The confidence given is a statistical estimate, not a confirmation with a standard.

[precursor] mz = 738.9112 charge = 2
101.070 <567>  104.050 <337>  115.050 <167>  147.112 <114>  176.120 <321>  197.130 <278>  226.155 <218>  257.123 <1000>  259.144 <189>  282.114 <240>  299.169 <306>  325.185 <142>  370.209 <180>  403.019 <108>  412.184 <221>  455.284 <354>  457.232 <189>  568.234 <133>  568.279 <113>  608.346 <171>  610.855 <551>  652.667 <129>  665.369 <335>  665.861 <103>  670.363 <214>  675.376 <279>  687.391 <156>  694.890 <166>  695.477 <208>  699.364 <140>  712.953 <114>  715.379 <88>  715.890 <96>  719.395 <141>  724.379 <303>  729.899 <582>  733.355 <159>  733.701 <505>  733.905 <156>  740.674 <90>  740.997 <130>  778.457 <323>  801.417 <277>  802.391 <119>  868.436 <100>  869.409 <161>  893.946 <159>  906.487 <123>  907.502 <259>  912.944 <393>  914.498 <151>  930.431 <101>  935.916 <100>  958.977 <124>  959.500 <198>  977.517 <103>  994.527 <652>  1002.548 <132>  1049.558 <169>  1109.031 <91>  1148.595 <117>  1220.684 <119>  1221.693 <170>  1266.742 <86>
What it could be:
1. AGQLLSELFTNRK | fair
2. AGQLISELFTNRK | speculative
Precursor neutral mass: 1475.808 Da
Fragment assignments for the leading candidate:
101.070: a2
147.112: y1
257.123: b3
299.169: internal GQL
370.209: b4
610.855: y10++
665.369: y5
665.861: b12++
694.890: y12-NH3++
699.364: b7
729.899: precursor-H2O++
778.457: y6
907.502: y7
977.517: y8-NH3
994.527: y8
1220.684: y10
1221.693: y10 isotope

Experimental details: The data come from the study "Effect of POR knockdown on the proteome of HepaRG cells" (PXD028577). The specimen is from Homo sapiens. The sample: strain: HepaRG; material: differentiated HepaRG cells; genotype: vector control. Digestion: trypsin. The mass spectrometer was 6550 iFunnel Q-TOF LC/MS.